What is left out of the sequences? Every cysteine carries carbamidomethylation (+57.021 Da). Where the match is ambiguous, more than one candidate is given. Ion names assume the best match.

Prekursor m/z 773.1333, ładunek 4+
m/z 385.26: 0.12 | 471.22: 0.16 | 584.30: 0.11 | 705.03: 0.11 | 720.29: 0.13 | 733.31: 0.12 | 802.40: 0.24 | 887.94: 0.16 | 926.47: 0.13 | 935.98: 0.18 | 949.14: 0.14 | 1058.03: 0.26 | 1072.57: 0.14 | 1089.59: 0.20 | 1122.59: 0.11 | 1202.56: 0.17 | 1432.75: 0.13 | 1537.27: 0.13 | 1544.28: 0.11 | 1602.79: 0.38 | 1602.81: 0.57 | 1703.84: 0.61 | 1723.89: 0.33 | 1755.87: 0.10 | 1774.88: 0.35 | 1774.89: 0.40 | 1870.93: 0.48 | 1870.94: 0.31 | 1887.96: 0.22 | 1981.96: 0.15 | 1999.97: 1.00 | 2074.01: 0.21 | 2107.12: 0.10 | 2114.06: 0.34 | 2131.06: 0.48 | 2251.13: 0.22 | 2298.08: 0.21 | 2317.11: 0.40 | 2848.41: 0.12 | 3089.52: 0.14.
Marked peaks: 385.26 y3 +PLR; 926.47 y7; 1602.81 y13; 1703.84 y14 +T; 1774.89 y15 +A; 887.94 y15++; 1887.96 y16 +L; 2074.01 y18 +AD; 2131.06 y19 +G; 1122.59 y20++ +L; 2848.41 y25; 471.22 b4; 584.30 b5 +L; 1202.56 b11; 1870.94 y16-NH3; 935.98 y16-NH3++; 2114.06 y19-NH3; 3089.52 p
Possible peptides:
  IQNDLFDLGADLATPEQHGKPEWEPLR [90%]
Elemental formula: C138H209N37O44; Mass error: -6.9 ppm; Intensity explained: 45%; Cleavages seen: 12 of 26; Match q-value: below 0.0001; Taxon: Caulobacter vibrioides; Precursor neutral mass: 3088.504 Da
Likely co-fragmented peptide: SDLEM[+15.9949]QYETLQEELMALKK, 3+, precursor 772.38. Ions: 720.29 b6; 1089.59 y9; 1723.89 y14; 1870.93 y15; 1999.97 y16

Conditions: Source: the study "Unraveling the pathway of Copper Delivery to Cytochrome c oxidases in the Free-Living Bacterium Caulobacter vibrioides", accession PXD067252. Taxon: Caulobacter vibrioides NA1000. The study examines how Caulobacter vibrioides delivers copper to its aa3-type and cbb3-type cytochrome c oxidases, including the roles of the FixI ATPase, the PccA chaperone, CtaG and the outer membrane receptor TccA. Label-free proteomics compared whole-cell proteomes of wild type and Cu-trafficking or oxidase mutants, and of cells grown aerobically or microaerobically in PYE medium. The sample: strain: NA1000; material: whole cells. Protease used: trypsin. Spectra were acquired on timsTOF Pro.